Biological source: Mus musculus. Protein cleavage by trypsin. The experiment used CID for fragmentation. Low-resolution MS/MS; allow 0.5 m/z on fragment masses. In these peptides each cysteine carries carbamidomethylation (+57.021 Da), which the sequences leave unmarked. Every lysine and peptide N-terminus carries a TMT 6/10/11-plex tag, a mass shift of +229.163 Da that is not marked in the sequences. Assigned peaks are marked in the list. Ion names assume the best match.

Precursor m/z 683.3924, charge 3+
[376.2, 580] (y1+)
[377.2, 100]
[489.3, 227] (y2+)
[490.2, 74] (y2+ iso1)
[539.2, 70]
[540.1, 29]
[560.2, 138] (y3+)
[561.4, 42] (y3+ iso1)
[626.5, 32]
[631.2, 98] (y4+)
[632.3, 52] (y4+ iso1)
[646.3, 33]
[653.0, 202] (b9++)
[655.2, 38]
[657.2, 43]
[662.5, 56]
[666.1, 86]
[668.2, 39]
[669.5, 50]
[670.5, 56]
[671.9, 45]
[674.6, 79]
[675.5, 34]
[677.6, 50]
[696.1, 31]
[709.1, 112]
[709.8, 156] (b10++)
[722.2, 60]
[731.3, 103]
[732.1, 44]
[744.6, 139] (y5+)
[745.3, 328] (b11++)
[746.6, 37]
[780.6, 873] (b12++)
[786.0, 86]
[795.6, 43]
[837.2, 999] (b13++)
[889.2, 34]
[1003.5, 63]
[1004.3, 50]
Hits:
- M[Oxidation]WNLVTGQEIAALK, probability 99%
Formula: C87[13C]8H156N20[15N]2O25S
Calculated mass: 2047.1542 Da
Mass error: +0.6 ppm
Explained intensity: 72%
Cleavages seen: 5 of 13
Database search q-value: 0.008
From protein: Kinesin-like protein KIF21B (Kif21b, Q9QXL1)
Organism: Mus musculus